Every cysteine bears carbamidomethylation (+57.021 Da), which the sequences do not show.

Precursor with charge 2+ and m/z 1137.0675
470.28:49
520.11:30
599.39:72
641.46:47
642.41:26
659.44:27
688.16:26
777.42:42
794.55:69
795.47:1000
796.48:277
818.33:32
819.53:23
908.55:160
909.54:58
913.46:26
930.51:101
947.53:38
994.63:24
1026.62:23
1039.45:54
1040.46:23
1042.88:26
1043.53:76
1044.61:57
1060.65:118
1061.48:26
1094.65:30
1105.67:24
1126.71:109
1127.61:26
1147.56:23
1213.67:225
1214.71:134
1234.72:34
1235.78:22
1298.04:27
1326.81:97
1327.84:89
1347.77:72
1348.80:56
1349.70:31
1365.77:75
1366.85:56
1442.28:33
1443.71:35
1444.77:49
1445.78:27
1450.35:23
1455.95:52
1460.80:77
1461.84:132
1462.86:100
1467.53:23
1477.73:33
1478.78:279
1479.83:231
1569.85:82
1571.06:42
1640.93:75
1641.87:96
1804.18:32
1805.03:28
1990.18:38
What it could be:
1) IYNEIANEISSMIPVEWEK(+8) (prob. 0.80)
2) LYNEIANEISSMIPVEWEK(+8) (prob. 0.20)
The I/L forms fit the peaks equally well.
Labelled peaks under the best match:
mz,ion
470.28,y3
599.39,y4
795.47,y6
908.55,y7
1126.71,y9
1213.67,y10
1326.81,y11
1455.95,y12
1569.85,y13
1640.93,y14
947.53,b8
1060.65,b9
1147.56,b10
1234.72,b11
1365.77,b12
1478.78,b13
1990.18,b17
777.42,y6-18
930.51,b8-17
1043.53,b9-17
1347.77,b12-18
1460.80,b13-18
1461.84,b13-17
796.48,y6 iso1
909.54,y7 iso1
1044.61,b9-17 iso1
1061.48,b9 iso1
1127.61,y9 iso1
1214.71,y10 iso1
1235.78,b11 iso1
1327.84,y11 iso1
1366.85,b12 iso1
1462.86,b13-17 iso1
1479.83,b13 iso1

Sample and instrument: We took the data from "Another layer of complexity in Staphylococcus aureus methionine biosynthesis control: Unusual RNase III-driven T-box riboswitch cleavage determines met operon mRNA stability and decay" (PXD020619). The sample was obtained from Staphylococcus aureus subsp. aureus str. Newman. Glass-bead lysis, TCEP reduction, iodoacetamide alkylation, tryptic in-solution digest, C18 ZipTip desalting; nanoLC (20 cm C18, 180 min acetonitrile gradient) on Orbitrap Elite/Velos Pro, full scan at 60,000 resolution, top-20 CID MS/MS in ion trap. The digest was prepared with trypsin. Fragmentation type: CID. Fragment m/z values are accurate only to about 0.5.